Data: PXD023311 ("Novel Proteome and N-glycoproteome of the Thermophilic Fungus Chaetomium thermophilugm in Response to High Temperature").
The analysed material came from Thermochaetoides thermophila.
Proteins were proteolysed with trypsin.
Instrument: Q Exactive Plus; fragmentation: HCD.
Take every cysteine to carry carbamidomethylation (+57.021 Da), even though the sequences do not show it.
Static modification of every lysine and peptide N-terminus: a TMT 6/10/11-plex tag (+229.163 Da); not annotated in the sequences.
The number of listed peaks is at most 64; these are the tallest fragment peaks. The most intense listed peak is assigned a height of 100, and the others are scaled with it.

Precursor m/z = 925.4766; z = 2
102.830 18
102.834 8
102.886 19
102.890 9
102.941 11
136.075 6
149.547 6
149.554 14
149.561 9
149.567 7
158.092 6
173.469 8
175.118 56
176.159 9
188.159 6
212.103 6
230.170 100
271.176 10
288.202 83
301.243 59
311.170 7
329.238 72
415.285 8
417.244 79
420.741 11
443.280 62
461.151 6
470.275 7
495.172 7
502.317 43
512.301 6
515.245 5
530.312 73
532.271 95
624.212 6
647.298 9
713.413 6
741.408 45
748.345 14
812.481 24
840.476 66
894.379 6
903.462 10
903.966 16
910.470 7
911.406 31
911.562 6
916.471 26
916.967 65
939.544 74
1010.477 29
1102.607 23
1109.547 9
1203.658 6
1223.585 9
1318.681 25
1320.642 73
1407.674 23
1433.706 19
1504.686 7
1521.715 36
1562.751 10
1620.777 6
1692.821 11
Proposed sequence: VNSPNVVYTDDEIR
Match confidence: secure, 99%
Elemental formula: C77[13C]4H129N20[15N]O28; Precursor mass error: -1.8 ppm; Share of listed intensity explained: 87%; Bond coverage: 13 of 13; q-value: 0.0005; Precursor neutral mass: 1848.939 Da
Marked peaks: 230.170 is tag ion | 532.271 is y4 | 288.202 is y2 | 417.244 is y3 | 939.544 is b7 | 530.312 is b3 | 1320.642 is y11 | 329.238 is b1 | 840.476 is b6 | 916.967 is precursor-NH3^2+ | 443.280 is b2 | 301.243 is a1 | 175.118 is y1 | 741.408 is b5 | 502.317 is a3 | 1521.715 is y13 | 911.406 is y7 | 1010.477 is y8 | 916.471 is precursor-H2O^2+ | 1318.681 is b10 | 812.481 is a6 | 1102.607 is b8 | 1407.674 is y12 | 1433.706 is b11 | 748.345 is y6 | 271.176 is y2-NH3 | 1562.751 is b12 | 647.298 is y5 | 1109.547 is y9 | 1223.585 is y10 | 415.285 is a2 | 1504.686 is y13-NH3 | 311.170 is internal PNV | 495.172 is internal YTDD | 158.092 is y1-NH3 | 894.379 is y7-NH3 | 212.103 is internal PN | 461.151 is internal TDDE | 512.301 is b3-H2O | 1203.658 is b9 | 136.075 is Y immonium | 713.413 is a5 | 515.245 is y4-NH3